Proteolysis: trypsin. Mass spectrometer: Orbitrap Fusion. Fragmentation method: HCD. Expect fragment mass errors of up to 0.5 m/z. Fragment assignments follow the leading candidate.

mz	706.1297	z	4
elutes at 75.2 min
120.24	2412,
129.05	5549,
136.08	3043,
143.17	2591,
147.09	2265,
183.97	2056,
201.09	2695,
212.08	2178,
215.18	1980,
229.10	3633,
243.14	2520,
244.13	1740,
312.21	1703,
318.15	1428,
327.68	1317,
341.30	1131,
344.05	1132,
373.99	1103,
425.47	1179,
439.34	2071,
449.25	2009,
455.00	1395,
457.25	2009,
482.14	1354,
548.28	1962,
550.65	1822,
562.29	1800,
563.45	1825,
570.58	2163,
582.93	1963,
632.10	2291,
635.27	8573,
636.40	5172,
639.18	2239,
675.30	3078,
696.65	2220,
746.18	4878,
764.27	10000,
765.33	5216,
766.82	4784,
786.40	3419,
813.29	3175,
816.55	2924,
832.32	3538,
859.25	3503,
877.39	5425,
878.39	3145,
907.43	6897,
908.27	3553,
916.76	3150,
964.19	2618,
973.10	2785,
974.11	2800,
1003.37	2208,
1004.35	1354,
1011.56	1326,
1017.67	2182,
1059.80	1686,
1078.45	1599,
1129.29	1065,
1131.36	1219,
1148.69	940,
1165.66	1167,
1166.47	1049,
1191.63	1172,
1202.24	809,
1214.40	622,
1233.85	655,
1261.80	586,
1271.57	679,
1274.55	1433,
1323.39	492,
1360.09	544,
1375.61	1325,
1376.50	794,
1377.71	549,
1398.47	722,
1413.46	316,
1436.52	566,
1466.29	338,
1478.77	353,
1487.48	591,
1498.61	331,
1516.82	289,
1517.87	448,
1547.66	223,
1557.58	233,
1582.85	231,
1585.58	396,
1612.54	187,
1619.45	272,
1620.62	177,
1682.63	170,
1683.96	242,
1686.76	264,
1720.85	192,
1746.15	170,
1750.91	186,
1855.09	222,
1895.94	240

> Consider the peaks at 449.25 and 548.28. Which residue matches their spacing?
gap=99.03; residue=valine (V); residue mass=99.07

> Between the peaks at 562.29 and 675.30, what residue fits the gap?
Spacing 113.01 -> leucine or isoleucine (L/I), residue mass 113.08.

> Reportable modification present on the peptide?
The answer is no.

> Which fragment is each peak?
147.09	y1+ +K
449.25	y4+ +NTS
548.28	y5+ +V
635.27	y6+ +S
764.27	y7+ +E
877.39	y8+ +L
439.34	y8++
1017.67	y18++
229.10	b2+ +NN
562.29	b5+ +PVH
675.30	b6+ +L
1375.61	b12+
816.55	b14++ +KQ
916.76	b16++ +IS
973.10	b17++ +I
129.05	y1-H2O+
212.08	b2-NH3+
907.43	b16-H2O++
964.19	b17-H2O++
201.09	a2+
318.15	y3-NH3+ or y6++
765.33	y7+ isotope
878.39	y8+ isotope
1376.50	b12+ isotope

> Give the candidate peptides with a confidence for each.
NNPVHLITEEDLKQISILESVNTSK (99%)

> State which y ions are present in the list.
y1, y4, y5, y6, y7, y8 and y18.

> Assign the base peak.
The ion at m/z 764.27 is y7+, corresponding to the last 7 residues (ESVNTSK), charge 1+.